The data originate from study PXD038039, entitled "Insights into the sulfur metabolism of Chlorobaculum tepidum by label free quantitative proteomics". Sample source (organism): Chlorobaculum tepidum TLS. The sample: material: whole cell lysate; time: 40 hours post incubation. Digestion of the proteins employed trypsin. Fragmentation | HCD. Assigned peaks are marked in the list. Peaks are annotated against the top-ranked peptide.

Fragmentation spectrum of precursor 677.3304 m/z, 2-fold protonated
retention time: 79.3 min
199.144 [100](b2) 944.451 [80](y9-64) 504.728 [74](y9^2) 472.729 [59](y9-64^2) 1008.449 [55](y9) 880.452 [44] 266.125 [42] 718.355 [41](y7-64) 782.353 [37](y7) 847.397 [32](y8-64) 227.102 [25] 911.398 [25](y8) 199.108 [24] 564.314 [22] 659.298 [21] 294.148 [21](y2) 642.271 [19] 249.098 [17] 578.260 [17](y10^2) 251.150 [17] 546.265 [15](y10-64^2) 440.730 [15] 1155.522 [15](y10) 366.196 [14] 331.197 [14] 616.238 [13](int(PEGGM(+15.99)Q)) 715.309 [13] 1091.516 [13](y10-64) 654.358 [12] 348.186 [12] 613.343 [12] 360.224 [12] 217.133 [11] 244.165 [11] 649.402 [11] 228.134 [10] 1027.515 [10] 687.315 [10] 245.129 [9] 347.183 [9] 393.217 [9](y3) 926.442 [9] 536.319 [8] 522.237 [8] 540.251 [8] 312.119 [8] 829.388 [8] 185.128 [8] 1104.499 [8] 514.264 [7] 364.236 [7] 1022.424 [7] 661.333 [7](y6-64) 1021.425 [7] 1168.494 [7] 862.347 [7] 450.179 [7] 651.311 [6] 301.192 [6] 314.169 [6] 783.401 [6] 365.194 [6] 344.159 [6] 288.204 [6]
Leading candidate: VVFPEGGM(+15.99)QVM(+15.99)K [almost certain, 99%]
Elemental formula: C59H96N14O18S2
Monoisotopic mass: 1352.6468 Da
Error: -0.4 ppm
Intensity explained: 52%
Cleavages seen: 6 of 11
Source protein: Translation initiation factor IF-3 (infC, Q8KAM9)
Species: Chlorobaculum tepidum
Order not fixed by the main ion series: G6-Q9, M11-K12